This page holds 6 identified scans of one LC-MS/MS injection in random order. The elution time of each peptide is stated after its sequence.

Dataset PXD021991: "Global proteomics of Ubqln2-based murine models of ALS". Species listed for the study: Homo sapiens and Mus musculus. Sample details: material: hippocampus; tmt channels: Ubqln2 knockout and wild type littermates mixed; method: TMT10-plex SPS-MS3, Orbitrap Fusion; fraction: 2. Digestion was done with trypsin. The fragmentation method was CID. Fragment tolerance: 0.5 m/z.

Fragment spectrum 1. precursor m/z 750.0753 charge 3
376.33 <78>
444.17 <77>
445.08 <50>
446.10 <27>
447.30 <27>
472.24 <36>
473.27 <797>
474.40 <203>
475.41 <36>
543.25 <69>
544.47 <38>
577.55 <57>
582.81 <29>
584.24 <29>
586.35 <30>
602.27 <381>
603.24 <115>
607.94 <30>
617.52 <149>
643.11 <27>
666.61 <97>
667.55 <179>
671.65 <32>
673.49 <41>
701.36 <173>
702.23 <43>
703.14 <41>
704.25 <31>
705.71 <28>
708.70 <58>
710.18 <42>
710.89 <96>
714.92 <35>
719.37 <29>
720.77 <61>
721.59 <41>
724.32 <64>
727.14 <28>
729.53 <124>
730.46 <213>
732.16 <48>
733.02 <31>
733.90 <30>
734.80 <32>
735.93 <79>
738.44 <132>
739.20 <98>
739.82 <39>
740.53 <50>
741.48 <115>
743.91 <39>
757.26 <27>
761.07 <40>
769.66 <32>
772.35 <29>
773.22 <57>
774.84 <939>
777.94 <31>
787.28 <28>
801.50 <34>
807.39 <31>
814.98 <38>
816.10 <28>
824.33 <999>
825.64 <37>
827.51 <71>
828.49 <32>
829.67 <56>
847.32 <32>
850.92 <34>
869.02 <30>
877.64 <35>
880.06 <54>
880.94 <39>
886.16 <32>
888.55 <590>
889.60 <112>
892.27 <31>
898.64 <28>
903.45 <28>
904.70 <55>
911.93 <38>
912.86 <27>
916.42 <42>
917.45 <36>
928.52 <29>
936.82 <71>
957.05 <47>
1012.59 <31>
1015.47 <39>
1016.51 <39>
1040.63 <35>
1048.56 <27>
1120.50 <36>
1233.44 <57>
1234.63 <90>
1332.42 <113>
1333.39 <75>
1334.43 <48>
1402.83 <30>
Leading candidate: [TMT6plex]-VTFPSDEDIVSGAVEPK[TMT6plex]
Match probability: 99%
Alternatives: none
Fragment annotation: 473.27 is y2, 602.27 is y3, 701.36 is y4, 772.35 is y5, 916.42 is y7, 1015.47 is y8, 1120.50 is b8, 617.52 is b9++, 666.61 is b10++, 774.84 is b13++, 824.33 is b14++, 888.55 is b15++, 474.40 is y2 13C, 603.24 is y3 13C, 702.23 is y4 13C
Eluted at 108.6 min

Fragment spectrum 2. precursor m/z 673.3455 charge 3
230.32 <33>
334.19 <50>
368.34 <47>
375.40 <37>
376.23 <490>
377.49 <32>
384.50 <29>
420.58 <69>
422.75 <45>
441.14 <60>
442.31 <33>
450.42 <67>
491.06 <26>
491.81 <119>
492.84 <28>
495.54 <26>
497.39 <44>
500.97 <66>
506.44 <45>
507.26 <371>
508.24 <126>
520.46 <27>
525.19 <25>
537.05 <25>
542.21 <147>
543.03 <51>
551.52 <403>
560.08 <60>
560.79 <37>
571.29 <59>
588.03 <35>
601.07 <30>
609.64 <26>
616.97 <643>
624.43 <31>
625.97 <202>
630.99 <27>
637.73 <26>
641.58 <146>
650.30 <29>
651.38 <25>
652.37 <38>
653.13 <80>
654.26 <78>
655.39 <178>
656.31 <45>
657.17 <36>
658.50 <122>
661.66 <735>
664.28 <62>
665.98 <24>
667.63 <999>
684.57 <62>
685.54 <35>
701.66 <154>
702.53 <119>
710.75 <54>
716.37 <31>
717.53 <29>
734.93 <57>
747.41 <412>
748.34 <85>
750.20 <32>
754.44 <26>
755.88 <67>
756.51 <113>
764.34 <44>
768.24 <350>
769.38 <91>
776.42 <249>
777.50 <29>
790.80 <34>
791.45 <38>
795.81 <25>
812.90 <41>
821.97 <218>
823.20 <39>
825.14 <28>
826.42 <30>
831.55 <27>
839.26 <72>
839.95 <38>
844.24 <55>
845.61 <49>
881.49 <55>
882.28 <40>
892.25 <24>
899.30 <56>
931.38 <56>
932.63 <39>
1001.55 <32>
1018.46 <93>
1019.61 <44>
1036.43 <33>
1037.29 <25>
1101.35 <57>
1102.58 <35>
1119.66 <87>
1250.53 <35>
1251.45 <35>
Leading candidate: [TMT6plex]-VIELC[Carbamidomethyl]SSTMTC[Carbamidomethyl]MK[TMT6plex]
Match probability: 99%
Alternatives: none
Fragment annotation: 376.23 is y1, 507.26 is y2, 768.24 is y4, 899.30 is y5, 571.29 is b3, 931.38 is b6, 1018.46 is b7, 1119.66 is b8, 1250.53 is b9, 625.97 is b9++, 756.51 is b11++, 821.97 is b12++, 491.81 is y6-H2O++, 551.52 is b8-H2O++, 616.97 is b9-H2O++, 747.41 is b11-H2O++, 508.24 is y2 13C, 769.38 is y4 13C, 1019.61 is b7 13C
Eluted at 96.8 min

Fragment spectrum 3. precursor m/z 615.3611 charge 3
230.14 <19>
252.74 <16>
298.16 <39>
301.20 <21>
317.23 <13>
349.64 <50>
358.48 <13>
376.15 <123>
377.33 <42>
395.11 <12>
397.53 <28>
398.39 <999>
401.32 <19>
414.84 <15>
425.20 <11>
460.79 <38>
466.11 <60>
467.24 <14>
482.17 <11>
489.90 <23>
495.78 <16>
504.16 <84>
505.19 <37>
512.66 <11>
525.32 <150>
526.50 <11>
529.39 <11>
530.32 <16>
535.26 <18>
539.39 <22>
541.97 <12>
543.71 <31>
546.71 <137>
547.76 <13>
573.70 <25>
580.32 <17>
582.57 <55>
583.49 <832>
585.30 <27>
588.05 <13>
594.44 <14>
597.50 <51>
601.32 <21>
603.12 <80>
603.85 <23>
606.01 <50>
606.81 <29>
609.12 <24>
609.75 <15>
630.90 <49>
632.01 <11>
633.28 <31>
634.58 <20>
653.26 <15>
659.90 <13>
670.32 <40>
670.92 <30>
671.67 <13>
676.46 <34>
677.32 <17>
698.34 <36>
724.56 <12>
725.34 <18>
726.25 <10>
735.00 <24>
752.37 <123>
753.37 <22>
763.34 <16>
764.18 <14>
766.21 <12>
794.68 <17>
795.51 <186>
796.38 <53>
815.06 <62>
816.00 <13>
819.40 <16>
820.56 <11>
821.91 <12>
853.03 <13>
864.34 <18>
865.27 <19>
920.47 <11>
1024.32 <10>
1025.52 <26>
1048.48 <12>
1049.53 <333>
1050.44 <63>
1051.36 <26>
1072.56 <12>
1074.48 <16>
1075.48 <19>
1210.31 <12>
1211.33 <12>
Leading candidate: [TMT6plex]-ASPVPAPAEPPPQK[TMT6plex]
Match probability: 99%
Alternatives: none
Fragment annotation: 376.15 is y1, 504.16 is y2, 601.32 is y3, 698.34 is y4, 349.64 is y4++, 795.51 is y5, 398.39 is y5++, 546.71 is y8++, 630.90 is y10++, 752.37 is b6, 460.79 is b8++, 1049.53 is b9, 525.32 is b9++, 670.92 is b12++, 735.00 is b13++, 377.33 is y1 13C, 505.19 is y2 13C, 753.37 is b6 13C, 796.38 is y5 13C, 1050.44 is b9 13C
Eluted at 47.5 min

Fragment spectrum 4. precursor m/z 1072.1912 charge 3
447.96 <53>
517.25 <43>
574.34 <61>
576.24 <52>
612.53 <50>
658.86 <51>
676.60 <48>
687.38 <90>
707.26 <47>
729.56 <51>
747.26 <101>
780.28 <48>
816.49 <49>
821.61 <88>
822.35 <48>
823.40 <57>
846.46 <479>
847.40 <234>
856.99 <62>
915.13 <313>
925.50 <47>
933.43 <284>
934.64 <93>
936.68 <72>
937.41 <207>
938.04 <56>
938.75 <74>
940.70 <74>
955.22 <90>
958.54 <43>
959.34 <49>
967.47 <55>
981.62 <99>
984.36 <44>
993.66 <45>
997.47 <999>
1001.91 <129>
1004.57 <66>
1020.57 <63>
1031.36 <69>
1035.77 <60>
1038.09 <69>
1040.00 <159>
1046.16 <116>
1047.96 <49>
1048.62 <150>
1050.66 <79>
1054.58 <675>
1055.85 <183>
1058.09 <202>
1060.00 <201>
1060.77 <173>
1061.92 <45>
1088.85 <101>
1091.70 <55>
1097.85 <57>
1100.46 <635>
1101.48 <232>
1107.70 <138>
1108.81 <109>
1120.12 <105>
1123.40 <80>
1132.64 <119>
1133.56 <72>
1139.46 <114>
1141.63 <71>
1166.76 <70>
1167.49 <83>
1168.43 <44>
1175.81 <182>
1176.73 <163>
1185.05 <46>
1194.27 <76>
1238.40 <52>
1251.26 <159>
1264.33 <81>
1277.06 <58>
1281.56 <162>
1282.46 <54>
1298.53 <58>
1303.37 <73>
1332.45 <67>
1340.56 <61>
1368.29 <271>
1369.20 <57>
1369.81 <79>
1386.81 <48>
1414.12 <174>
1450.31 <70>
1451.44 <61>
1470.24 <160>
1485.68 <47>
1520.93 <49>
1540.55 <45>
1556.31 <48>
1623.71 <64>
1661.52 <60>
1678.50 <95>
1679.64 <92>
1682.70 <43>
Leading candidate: [TMT6plex]-SSLGLSYYPTSSTSSVSSSSSSPSSWLTR
Match probability: 99%
Alternatives: none
Fragment annotation: 846.46 is y7, 933.43 is y8, 1020.57 is y9, 1107.70 is y10, 1281.56 is y12, 821.61 is y16++, 1058.09 is y21++, 1139.46 is y22++, 517.25 is b3, 574.34 is b4, 687.38 is b5, 937.41 is b7, 1100.46 is b8, 1298.53 is b10, 967.47 is b17++, 1054.58 is b19++, 1141.63 is b21++, 1185.05 is b22++, 1277.06 is b24++, 1414.12 is b26++, 1470.24 is b27++, 1001.91 is b18-H2O++, 1132.64 is b21-H2O++, 915.13 is b16-H2O++ or y18++, 847.40 is y7 13C, 1101.48 is b8 13C, 1108.81 is y10 13C, 1282.46 is y12 13C
Eluted at 114.8 min

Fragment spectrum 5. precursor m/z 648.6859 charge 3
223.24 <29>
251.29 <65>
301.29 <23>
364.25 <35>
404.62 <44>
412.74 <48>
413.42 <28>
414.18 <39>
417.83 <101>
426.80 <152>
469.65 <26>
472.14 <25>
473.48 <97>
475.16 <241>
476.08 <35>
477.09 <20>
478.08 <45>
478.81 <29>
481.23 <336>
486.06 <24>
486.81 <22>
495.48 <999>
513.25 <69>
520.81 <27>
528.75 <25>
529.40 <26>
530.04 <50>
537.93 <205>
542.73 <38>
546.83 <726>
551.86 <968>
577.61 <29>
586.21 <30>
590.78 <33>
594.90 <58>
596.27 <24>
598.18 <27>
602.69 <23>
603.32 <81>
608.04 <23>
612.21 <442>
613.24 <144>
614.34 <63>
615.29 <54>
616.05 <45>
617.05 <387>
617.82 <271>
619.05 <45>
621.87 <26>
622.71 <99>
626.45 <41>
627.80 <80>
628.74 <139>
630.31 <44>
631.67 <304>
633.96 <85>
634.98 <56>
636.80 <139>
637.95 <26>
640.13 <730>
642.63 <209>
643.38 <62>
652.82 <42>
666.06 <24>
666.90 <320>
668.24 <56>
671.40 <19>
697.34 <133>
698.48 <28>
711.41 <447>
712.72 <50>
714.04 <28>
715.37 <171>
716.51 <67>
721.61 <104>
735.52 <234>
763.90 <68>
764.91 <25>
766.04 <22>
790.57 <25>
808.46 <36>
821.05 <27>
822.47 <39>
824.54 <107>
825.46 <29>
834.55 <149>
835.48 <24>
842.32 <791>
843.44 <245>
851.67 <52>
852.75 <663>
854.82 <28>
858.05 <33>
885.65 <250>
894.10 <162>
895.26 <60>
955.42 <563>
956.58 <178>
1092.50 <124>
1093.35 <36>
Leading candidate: [TMT6plex]-ALVTTHHLMVHGNER
Match probability: 99%
Alternatives: none
Fragment annotation: 475.16 is y4, 612.21 is y5, 711.41 is y6, 842.32 is y7, 955.42 is y8, 1092.50 is y9, 546.83 is y9++, 822.47 is y14++, 301.29 is b1, 414.18 is b2, 513.25 is b3, 715.37 is b5, 426.80 is b6++, 495.48 is b7++, 551.86 is b8++, 617.05 is b9++, 666.90 is b10++, 735.52 is b11++, 763.90 is b12++, 885.65 is b14++, 537.93 is y9-H2O++, 697.34 is b5-H2O, 834.55 is b6-H2O, 642.63 is parent-H2O+++, 476.08 is y4 13C, 613.24 is y5 13C, 698.48 is b5-H2O 13C, 835.48 is b6-H2O 13C, 843.44 is y7 13C, 956.58 is y8 13C, 1093.35 is y9 13C
Eluted at 20.0 min

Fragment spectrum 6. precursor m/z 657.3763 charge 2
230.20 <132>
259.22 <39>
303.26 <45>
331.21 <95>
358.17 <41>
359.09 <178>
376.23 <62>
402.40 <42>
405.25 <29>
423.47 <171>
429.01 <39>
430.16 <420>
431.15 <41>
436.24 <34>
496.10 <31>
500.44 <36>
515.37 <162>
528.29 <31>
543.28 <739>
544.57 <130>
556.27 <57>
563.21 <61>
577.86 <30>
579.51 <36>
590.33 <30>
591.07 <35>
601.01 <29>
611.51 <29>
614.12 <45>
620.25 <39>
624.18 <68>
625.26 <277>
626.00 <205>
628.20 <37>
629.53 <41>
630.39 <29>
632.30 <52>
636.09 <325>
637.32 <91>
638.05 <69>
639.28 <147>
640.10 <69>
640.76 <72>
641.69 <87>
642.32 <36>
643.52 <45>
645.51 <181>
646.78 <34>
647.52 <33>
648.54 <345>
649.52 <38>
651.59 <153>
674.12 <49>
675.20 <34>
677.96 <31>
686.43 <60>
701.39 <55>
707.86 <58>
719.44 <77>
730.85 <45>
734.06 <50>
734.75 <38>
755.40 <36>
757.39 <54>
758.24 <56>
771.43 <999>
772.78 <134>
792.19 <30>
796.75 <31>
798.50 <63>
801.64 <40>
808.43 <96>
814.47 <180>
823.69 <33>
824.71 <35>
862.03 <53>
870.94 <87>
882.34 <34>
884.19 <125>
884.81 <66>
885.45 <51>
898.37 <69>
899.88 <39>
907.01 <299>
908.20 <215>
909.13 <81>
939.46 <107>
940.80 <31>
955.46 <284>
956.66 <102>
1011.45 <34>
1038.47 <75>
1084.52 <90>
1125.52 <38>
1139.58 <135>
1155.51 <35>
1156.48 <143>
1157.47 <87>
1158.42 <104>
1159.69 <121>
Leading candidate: [TMT6plex]-EALPPAMVTR
Match probability: 99%
Alternatives: none
Fragment annotation: 771.43 is y7, 955.46 is y9, 359.09 is b1, 430.16 is b2, 543.28 is b3, 808.43 is b6, 939.46 is b7, 1038.47 is b8, 1139.58 is b9, 358.17 is y3-NH3, 719.44 is b5-H2O, 331.21 is a1, 515.37 is a3, 648.54 is parent-H2O++, 431.15 is b2 13C
Eluted at 48.9 min